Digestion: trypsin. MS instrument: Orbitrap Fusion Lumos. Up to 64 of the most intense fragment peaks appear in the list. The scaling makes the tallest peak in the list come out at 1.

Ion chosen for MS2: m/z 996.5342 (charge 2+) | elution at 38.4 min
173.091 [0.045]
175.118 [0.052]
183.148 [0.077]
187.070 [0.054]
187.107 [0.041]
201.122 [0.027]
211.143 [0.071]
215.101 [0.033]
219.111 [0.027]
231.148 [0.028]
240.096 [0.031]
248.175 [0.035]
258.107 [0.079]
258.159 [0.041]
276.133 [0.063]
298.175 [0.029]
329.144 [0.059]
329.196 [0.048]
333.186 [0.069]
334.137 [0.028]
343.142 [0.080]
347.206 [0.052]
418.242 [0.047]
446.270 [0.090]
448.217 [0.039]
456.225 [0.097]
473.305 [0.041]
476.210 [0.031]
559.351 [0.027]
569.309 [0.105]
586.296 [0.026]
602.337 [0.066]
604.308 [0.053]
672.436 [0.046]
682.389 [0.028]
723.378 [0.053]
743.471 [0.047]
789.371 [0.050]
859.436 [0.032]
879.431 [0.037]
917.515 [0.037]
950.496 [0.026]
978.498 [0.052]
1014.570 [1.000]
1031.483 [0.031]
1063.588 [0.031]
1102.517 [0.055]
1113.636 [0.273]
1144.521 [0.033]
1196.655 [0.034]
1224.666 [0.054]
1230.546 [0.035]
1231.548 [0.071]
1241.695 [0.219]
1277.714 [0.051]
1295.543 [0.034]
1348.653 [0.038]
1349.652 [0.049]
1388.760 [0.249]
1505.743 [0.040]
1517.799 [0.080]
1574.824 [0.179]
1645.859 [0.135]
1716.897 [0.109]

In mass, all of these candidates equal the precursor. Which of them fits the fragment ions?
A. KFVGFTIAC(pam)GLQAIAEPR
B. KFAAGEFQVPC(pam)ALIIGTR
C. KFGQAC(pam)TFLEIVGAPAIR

The answer is B.

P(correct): 90%
Marked peaks: y1 175.12, y3 333.19, y4 446.27, y5 559.35, y6 672.44, y7 743.47, y8 917.52, y9 1014.57, y10 1113.64, y11 1241.70, y12 1388.76, y13 1517.80, y14 1574.82, y15 1645.86, b3 347.21, b4 418.24, b6 604.31, b8 879.43, b9 978.50, b16 1716.90, y11-NH3 1224.67, b2-H2O 258.16, b3-H2O 329.20, b6-H2O 586.30, a2 248.18, internal-GE 187.07, internal-FA 219.11, internal-AGE-H2O 240.10, internal-AGE 258.11, internal-FQ 276.13, internal-AAGE 329.14, internal-GEF 334.14, internal-PC(pam)A 343.14, internal-PC(pam)AL 456.23, internal-PC(pam)ALI 569.31, internal-PC(pam)ALII 682.39